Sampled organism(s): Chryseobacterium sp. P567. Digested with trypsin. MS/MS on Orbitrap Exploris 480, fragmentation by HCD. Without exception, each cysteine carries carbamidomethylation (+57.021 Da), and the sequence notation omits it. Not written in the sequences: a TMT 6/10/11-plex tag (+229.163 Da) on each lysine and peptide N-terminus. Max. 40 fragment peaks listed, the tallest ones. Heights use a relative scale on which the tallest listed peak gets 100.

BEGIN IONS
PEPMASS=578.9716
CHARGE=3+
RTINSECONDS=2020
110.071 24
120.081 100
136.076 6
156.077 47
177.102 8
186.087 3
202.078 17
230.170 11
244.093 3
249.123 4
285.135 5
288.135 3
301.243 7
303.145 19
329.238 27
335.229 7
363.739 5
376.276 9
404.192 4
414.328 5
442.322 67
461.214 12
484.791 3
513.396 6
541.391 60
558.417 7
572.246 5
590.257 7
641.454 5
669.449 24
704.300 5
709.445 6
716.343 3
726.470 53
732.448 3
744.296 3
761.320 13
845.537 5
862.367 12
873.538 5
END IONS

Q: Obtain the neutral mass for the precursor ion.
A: The value is 1733.893 Da, the product of (m/z − 1.00728) and 3.

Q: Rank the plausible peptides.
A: VIVQGFTGNEGTFH
Match confidence: confident

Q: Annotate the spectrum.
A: Imm-H 110.071, Imm-F 120.081, y1 156.077, QG internal 186.087, cleaved tag 230.170, NE internal 244.093, FT internal 249.123, y2-H2O 285.135, a1 301.243, y2 303.145, b1 329.238, y3 404.192, a2 414.328, b2 442.322, y4 461.214, a3 513.396, b3 541.391, y5-H2O 572.246, y5 590.257, a4 641.454, b4 669.449, y6 704.300, b5-NH3 709.445, b5 726.470, y7-NH3 744.296, y7 761.320, y8 862.367, b6 873.538

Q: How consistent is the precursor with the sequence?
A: With a calculated m/z of 578.9719, the error comes to -0.6 ppm.